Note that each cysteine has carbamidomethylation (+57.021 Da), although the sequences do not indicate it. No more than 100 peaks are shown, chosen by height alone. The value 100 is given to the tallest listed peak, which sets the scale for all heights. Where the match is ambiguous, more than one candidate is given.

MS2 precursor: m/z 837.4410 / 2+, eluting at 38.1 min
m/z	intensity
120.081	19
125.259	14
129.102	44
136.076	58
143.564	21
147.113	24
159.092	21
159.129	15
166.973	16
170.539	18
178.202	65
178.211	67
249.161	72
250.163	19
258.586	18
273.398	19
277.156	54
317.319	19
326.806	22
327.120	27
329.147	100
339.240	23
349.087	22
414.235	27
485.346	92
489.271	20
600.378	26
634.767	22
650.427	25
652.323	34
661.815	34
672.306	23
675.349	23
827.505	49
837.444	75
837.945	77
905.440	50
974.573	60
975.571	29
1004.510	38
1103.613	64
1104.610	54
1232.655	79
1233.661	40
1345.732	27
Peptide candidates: {"VDNLEEFLNDPLKK": "99%"}
PTMs: none
Theoretical neutral mass: 1672.8672 Da
Precursor mass error: +0.1 ppm
Explained intensity: 51%
Bond coverage: 8 of 13
Order not fixed by the main ion series: V1-N3, L8-N9, P11-K13
Peaks accounted for:
m/z 120.08: immonium F
m/z 129.10: y1-H2O
m/z 147.11: y1
m/z 329.15: b3
m/z 339.24: internal PLK
m/z 485.35: y4
m/z 600.38: y5
m/z 827.51: y7
m/z 837.44: precursor++
m/z 837.95: precursor++ 13C
m/z 974.57: y8
m/z 975.57: y8 13C
m/z 1103.61: y9
m/z 1104.61: y9 13C
m/z 1232.66: y10
m/z 1233.66: y10 13C
m/z 1345.73: y11

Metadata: The sample material stems from Homo sapiens. Sample conditions: material: cells; genotype: overexpression of Flag-tagged SETD5 and OGT; treatment: Thiamet-G (OGA inhibitor); extract: anti-FLAG immunoprecipitation, SETD5 gel band in-gel tryptic digest. Digested with trypsin. Fragmentation: HCD; instrument: Orbitrap Fusion Lumos.